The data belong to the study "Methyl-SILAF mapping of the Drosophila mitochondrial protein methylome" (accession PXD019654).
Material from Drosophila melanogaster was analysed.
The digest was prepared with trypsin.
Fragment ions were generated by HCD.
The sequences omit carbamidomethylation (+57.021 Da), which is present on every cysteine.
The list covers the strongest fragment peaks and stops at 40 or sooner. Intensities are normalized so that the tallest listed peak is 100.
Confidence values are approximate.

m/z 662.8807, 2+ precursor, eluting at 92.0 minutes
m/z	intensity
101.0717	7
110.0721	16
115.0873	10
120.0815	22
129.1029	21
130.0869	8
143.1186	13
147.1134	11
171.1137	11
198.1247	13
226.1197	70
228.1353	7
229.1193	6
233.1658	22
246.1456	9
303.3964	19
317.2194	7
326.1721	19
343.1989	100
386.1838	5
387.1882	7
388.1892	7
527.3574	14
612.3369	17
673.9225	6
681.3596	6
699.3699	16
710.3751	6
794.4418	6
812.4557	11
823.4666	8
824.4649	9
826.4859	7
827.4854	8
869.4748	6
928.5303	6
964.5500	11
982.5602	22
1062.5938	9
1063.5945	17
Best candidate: AVLSKGPESIPQV
P(correct): 90%
Formula: C59H101N15O19
Calculated monoisotopic mass: 1323.7398 Da
Share of listed intensity explained: 37%
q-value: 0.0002
From protein: GEO08987p1 (Dmel\CG5323, Q7JVK8)
Organism: Drosophila melanogaster
Precursor neutral mass: 1323.747 Da
Order taken from the database: A1-V2, L3-S9, Q12-V13
Peak identities: y2 (246.15) | y3 (343.20) | b2 (171.11) | b9 (869.47) | b10 (982.56) | y2-18 (228.14) | y2-17 (229.12) | y3-17 (326.17) | b10-18 (964.55) | b11-17 (1062.59) | a2 (143.12) | immonium Q (101.07)